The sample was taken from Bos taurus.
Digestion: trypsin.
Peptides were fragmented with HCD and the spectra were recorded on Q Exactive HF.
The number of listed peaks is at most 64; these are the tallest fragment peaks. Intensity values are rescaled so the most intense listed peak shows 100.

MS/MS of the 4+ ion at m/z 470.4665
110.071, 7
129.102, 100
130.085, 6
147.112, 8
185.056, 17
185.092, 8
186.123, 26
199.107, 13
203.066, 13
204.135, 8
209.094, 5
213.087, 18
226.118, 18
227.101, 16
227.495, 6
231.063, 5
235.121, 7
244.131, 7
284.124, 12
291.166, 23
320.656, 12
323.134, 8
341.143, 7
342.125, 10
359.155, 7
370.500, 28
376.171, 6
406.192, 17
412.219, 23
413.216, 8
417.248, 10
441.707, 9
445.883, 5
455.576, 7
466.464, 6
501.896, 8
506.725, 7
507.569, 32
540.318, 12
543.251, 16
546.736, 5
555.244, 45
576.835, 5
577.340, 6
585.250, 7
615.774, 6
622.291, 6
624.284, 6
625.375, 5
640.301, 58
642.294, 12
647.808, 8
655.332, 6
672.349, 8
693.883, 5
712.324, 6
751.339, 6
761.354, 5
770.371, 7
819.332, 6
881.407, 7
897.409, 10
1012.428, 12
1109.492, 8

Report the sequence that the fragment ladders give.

Precursor: m/z 470.4665; charge: 4+; neutral mass: 1877.837 Da.

y ions, from the C-terminus, starting at water plus a proton (19.018):
y1 147.112: +128.094 = K
y2 204.135: +57.023 = G
y3 291.166: +87.031 = S
y4 406.192: +115.026 = D
y5 543.251: +137.059 = H
y6 640.301: +97.050 = P
y8 897.409: +257.108 = a gap that fits A + W, or E + Q (order open)
y9 1012.428: +115.019 = D
y10 1109.492: +97.064 = P
Remaining mass between the last y ion and MH+: 769.35 = a stretch of undetermined residues

From a start of one proton (1.007), the b ions read from the N-terminal end:
b2 231.063: +230.056 = perhaps D + D
b3 359.155: +128.092 = K
b5 585.250: +226.095 = a gap that fits E + P (order open)
b7 770.371: +185.121 = a gap that fits G + K (order open)

Partial sequence: [gap 230.056]K[gap 226.095][gap 185.121]PD[gap 257.108]PHDSGK.

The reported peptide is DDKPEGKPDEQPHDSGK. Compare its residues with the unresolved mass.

- DD: calculated 230.054, observed 230.056
- PE: calculated 226.095, observed 226.095
- GK: calculated 185.116, observed 185.121
- EQ: calculated 257.101, observed 257.108
The whole peptide comes to 1877.839 Da, against 1877.837 measured.

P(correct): 99%
Interpreted peaks: 110.071 -> imm. H; 129.102 -> y1-H2O; 130.085 -> y1-NH3; 147.112 -> y1; 185.092 -> internal PD-CO; 186.123 -> y2-H2O; 199.107 -> internal PE-CO; 203.066 -> a2; 204.135 -> y2; 213.087 -> internal PD; 226.118 -> internal QP; 227.101 -> internal PE; 231.063 -> b2; 244.131 -> internal DK; 284.124 -> b5-H2O^2; 291.166 -> y3; 320.656 -> y6^2; 341.143 -> b3-H2O; 342.125 -> b3-NH3; 359.155 -> b3; 370.500 -> y10^3; 376.171 -> y7-NH3^2; 406.192 -> y4; 412.219 -> internal KPEG; 441.707 -> y16^4; 506.725 -> y9^2; 507.569 -> y14^3; 543.251 -> y5; 546.736 -> y10-NH3^2; 555.244 -> y10^2; 585.250 -> b5; 622.291 -> y6-H2O; 640.301 -> y6; 647.808 -> y12^2; 712.324 -> y13^2; 751.339 -> y7-NH3; 770.371 -> b7; 897.409 -> y8; 1012.428 -> y9; 1109.492 -> y10